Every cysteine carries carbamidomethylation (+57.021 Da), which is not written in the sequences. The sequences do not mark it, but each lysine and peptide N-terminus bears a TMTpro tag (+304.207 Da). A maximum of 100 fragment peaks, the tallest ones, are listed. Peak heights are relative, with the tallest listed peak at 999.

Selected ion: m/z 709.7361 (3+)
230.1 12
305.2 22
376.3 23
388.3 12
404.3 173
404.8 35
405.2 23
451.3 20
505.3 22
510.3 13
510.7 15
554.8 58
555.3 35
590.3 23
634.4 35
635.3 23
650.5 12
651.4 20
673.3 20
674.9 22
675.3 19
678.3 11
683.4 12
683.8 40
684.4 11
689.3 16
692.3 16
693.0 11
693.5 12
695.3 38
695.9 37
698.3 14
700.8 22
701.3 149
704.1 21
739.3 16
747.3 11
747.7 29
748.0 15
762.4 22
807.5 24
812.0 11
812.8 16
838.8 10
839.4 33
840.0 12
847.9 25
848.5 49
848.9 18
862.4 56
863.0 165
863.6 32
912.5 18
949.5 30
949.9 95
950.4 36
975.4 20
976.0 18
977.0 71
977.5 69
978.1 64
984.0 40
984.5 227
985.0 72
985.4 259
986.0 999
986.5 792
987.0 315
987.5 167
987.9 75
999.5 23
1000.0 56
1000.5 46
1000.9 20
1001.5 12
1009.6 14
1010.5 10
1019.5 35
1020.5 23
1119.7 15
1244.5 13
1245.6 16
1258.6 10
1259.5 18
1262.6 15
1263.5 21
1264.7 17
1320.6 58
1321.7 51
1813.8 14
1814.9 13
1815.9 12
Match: VTEQQEVSDTVRK
Estimated probability: 90%
Share of listed intensity explained: 10%
Source protein: PRC-barrel domain-containing protein (KY5_6535, A0A291QJC0)
Taxon: Streptomyces formicae
Annotation:
ion	m/z
a_1	376.3
b_1	404.3
y_1	451.3
y_7++	554.8
y_2-NH3	590.3
b_3	634.4
y_10++	747.7
b_4	762.4
y_4	807.5
b_6	1019.5
b_6 M+1	1020.5
b_9	1320.6
b_9 M+1	1321.7

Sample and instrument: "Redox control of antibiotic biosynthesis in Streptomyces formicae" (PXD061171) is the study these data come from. Taxonomy: Streptomyces formicae. Cleavage enzyme: trypsin. The mass spectrometer used was Orbitrap Eclipse, with CID as the fragmentation method. Fragment masses are of low resolution, good to about 0.5 m/z.